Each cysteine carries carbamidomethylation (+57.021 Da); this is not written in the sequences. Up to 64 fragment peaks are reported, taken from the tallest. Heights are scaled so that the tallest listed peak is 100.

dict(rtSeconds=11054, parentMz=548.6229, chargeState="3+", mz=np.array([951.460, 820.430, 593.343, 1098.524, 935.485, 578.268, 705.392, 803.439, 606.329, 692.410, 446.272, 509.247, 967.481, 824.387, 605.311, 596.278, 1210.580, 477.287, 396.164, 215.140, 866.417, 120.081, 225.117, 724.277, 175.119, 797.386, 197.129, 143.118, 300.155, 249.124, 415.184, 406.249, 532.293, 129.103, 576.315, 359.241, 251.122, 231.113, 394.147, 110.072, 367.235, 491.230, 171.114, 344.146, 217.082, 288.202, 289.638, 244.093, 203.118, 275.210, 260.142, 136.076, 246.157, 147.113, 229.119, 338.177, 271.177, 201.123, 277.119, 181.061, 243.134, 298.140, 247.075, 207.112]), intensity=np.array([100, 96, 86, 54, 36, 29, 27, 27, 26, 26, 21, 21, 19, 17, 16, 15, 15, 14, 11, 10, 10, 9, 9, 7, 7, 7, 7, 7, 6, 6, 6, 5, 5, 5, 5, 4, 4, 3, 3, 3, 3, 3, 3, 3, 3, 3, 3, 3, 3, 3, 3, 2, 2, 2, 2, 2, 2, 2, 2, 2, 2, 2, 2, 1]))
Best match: HSGNLSLDQVFSIAR
Reliability: secure, 99%
Modified residues: none | Elemental formula: C71H114N22O23 | Mass error: +2.5 ppm | Explained intensity: 34% | Backbone bonds with an ion: 10 of 14 | Observed mass: 1642.847 Da | Residues the ladder does not order: H1-N4, L7-D8
Peak annotations: 175.119 y1 | 246.157 y2 | 359.241 y3 | 446.272 y4 | 593.343 y5 | 692.410 y6 | 396.164 b4 | 509.247 b5 | 596.278 b6 | 824.387 b8 | 576.315 y5-17 | 803.439 y7-17 | 578.268 b6-18 | 289.638 b6-18^2 | 110.072 H immonium | 120.081 F immonium

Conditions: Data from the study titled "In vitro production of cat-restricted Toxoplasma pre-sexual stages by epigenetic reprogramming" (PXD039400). Organisms in this study: Homo sapiens and Toxoplasma gondii RH. Recorded for this sample: strain: RH AP2XII-1 mAID / AP2XI-2 mAID; material: infected human foreskin fibroblast cells; genotype: AP2XII-1 and AP2XI-2 conditional double knockdown (auxin-inducible degron); treatment: indole-3-acetic acid (AP2 depletion); time: 48 h; medium: DMEM with 10% fetal bovine serum. Digested with trypsin. Instrument of acquisition: Q Exactive HF.